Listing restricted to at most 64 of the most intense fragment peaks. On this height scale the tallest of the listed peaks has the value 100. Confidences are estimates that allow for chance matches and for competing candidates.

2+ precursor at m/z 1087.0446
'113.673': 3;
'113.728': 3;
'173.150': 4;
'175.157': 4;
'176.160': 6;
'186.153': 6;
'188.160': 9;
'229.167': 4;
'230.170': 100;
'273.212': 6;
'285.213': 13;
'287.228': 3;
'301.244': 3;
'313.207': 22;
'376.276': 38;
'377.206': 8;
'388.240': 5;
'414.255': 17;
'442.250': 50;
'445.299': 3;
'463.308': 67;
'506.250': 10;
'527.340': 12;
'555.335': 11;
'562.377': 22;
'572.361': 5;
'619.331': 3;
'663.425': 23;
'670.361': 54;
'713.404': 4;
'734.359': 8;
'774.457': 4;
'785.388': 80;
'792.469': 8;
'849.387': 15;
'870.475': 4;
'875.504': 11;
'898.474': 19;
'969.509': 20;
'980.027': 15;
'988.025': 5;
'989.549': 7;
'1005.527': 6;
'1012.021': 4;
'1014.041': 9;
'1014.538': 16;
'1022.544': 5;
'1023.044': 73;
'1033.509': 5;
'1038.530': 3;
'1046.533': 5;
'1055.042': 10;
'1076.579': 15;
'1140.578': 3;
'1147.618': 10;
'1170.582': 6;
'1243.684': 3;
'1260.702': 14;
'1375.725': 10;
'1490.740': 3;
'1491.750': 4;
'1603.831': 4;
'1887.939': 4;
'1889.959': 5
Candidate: [+229.1629]-M[+15.9949]EIDDLASNM[+15.9949]ETVSK[+229.1629]
Estimated probability: 0.99
Alternative assignments: -
Calculated mass: 2172.0696 Da
Error: +2.3 ppm
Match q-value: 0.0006
Protein match: Myosin-4 (Myh4, Q5SX39)
Protein positions: 1230-1244
Taxon: Mus musculus
Observed mass: 2172.075 Da
Order not shown by the fragments: L6-A7, S8-M10
Labelled peaks: 376.276 is y1 +K[+229.1629]; 463.308 is y2 +S; 562.377 is y3 +V; 663.425 is y4 +T; 792.469 is y5 +E; 1140.578 is y8 +SNM[+15.9949]; 377.206 is b1 +[+229.1629]-M[+15.9949]; 506.250 is b2 +E; 619.331 is b3 +I; 734.359 is b4 +D; 849.387 is b5 +D; 1033.509 is b7 +LA; 445.299 is y2-H2O; 774.457 is y5-H2O; 875.504 is y6-CH4SO; 989.549 is y7-CH4SO; 1076.579 is y8-CH4SO; 1147.618 is y9-CH4SO; 1260.702 is y10-CH4SO; 1375.725 is y11-CH4SO; 1603.831 is y13-CH4SO; 442.250 is b2-CH4SO; 555.335 is b3-CH4SO; 670.361 is b4-CH4SO; 785.388 is b5-CH4SO; 898.474 is b6-CH4SO; 969.509 is b7-CH4SO; 1170.582 is b9-CH4SO; 1055.042 is parent-CH4SO²⁺; 230.170 is tag ion

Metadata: Taxon: Mus musculus. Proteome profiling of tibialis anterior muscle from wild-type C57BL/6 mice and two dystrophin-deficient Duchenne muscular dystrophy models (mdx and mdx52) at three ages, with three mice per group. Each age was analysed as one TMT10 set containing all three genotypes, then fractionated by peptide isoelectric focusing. Sample details: strain: C57BL/6 background; material: tibialis anterior muscle; health: mixed: healthy and Duchenne muscular dystrophy models; time: 16 weeks of age; multiplexed genotypes: wild type, mdx, mdx52 (3 mice each); fraction: IEF fraction 37. Proteins were proteolysed with trypsin. Precursors were fragmented using HCD; instrument: Q Exactive.